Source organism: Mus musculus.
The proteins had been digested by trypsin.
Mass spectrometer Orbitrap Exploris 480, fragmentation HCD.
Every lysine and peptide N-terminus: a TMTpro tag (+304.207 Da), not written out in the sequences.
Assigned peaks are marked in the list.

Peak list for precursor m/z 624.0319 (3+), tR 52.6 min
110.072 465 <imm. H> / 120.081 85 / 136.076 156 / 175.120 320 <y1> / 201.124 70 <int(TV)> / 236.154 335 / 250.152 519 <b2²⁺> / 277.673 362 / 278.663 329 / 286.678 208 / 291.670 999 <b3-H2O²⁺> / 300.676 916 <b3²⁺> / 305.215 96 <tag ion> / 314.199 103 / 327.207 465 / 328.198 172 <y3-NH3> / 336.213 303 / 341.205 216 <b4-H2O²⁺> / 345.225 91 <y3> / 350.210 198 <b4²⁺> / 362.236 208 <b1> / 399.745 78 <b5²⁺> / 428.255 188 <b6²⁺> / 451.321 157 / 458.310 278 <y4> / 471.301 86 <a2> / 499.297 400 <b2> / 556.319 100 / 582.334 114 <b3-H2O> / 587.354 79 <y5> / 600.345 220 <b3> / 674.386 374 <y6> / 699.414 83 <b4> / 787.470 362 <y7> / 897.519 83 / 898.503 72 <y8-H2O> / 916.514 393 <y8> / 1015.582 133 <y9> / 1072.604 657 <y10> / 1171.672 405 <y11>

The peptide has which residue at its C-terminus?
Arginine, written R.

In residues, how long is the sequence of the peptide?
Number of residues: 15.

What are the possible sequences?
GHTVVGVEISEIGIR
Estimated confidence: confident

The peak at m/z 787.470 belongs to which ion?
m/z 787.470 corresponds to y7, i.e. the last 7 residues (ISEIGIR), charge 1+.

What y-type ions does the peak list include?
y1, y3, y4, y5, y6, y7, y8, y9, y10 and y11.